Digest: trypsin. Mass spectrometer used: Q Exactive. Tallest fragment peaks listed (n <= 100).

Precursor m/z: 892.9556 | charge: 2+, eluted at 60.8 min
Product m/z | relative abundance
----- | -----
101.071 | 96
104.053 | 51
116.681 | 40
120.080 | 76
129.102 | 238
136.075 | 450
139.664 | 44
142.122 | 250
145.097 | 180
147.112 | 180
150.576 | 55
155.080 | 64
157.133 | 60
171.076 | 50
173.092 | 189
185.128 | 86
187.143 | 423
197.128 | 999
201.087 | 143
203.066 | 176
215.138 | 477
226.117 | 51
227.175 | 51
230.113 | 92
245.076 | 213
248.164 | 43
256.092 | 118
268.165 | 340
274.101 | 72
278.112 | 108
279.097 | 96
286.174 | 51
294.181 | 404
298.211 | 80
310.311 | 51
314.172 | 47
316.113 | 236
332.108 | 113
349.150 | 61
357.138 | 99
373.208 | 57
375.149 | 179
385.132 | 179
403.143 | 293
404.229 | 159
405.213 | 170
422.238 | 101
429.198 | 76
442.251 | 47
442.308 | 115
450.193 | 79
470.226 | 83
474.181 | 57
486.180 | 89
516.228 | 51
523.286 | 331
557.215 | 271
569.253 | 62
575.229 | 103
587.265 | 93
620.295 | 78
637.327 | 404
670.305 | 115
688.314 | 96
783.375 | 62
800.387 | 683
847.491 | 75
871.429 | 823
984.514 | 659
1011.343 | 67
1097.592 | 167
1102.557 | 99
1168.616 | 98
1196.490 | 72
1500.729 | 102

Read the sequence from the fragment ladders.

Precursor m/z 892.9556, charge 2+, neutral mass 1783.897 Da.

y series, C-terminal end first, starting from the mass of water plus a proton (19.018):
y1 147.112: +128.094 = K
y2 294.181: +147.069 = F
y3 422.238: +128.057 = Q
y4 523.286: +101.048 = T
y5 637.327: +114.041 = N
y6 800.387: +163.060 = Y
y7 871.429: +71.042 = A
y8 984.514: +113.085 = L/I
y9 1097.592: +113.078 = L/I
What is left from the last y ion to MH+: 687.31 = residues left unassigned

b ladder (N-terminus first), start = proton (1.007):
b2 215.138: +214.131 = a gap (could be L/I + T, in either order)
b3 286.174: +71.036 = A
b4 373.208: +87.034 = S
b ion 688.314: +315.106 = a gap (could be E + W, in either order)

The steps fix [214.131 Da]AS[315.106 Da]LLAYNTQFK, where a mass stands for residues that they leave open. L = Leu or Ile.

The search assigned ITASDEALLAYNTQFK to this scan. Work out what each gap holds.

214.131 = IT (calculated 214.132)
315.106 = DEA (calculated 315.107)
Its calculated mass is 1783.899 Da, and the precursor gives 1783.897.

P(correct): 0.99
Fragment matches:
101.07: Imm-Q
120.08: Imm-F
129.10: y1-H2O
136.08: Imm-Y
145.10: internal-TA-CO
147.11: y1
155.08: internal-TA-H2O
157.13: internal-AL-CO
173.09: internal-TA
185.13: internal-AL
187.14: a2
197.13: b2-H2O
201.09: internal-EA
203.07: internal-SD
215.14: b2
227.18: internal-LL
230.11: internal-TQ
245.08: internal-DE
256.09: internal-ASD-H2O
268.17: b3-H2O
274.10: internal-ASD
278.11: internal-YN
286.17: b3
294.18: y2
298.21: internal-ALL
314.17: internal-EAL
316.11: internal-DEA
332.11: internal-SDE
349.15: internal-AYN
373.21: b4
375.15: internal-TASD
403.14: internal-ASDE
404.23: y3-H2O
405.21: y3-NH3
422.24: y3
429.20: internal-DEAL
450.19: internal-AYNT
470.23: b5-H2O
523.29: y4
620.30: y5-NH3
637.33: y5
670.31: b7-H2O
688.31: b7
800.39: y6
871.43: y7
984.51: y8
1097.59: y9